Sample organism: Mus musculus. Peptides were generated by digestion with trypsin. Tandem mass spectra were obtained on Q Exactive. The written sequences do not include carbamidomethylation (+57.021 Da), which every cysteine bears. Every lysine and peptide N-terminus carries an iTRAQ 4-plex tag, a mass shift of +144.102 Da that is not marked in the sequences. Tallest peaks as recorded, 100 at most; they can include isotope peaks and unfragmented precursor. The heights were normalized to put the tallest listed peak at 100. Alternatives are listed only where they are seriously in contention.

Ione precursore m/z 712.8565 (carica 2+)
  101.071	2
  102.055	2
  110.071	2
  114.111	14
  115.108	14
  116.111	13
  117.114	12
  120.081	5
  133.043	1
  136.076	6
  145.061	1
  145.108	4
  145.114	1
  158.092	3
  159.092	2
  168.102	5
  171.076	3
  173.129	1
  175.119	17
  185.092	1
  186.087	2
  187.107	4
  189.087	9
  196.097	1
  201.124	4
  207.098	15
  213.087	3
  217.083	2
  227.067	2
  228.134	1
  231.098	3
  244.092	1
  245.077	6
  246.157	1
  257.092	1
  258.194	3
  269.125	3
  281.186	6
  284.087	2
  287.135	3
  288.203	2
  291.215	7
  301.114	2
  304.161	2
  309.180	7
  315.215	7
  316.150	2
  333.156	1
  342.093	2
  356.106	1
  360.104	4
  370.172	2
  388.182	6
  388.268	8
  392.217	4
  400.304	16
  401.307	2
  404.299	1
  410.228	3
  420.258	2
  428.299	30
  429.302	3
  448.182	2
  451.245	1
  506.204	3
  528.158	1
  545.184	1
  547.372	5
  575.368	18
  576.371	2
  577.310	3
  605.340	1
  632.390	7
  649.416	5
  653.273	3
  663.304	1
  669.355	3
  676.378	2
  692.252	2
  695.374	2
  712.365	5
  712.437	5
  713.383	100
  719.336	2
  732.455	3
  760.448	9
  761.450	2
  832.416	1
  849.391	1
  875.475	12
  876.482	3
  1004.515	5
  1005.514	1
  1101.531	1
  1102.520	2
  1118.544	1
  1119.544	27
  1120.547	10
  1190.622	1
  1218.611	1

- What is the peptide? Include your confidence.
  * IGIFGQDEDVTS | 0.99

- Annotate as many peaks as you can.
  b3 (428.299), b9 (1119.544), b4 (575.368), a3 (400.304), y2 (207.098), tag reporter (115.108), tag reporter (114.111), tag reporter (116.111), b7 (875.475), tag reporter (117.114), b9 isotope (1120.547), b6 (760.448), y2-H2O (189.087), b5 (632.390), b2 (315.215), internal DE (245.077), imm F (120.081), a4 (547.372), b8 (1004.515), whole tag (145.108), internal DED (360.104), internal VT (201.124), b3 isotope (429.302), b7 isotope (876.482), b1 (258.194), a6 (732.455), internal GQ-CO (158.092), b4 isotope (576.371), internal DE-CO (217.083), internal DE-H2O (227.067), b9-NH3 (1102.520), internal GQD (301.114), internal FGQD (448.182), b6 isotope (761.450), a3 isotope (401.307), internal DVT (316.150), imm E (102.055), internal GQ (186.087), internal DED-H2O (342.093), imm Q (101.071), internal QD (244.092), internal FGQ (333.156), internal VT-CO (173.129), b9-H2O (1101.531), b10 (1218.611), a10 (1190.622), b8 isotope (1005.514)

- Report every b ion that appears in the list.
  b1, b2, b3, b4, b5, b6, b7, b8, b9 and b10.

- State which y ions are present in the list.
  y2.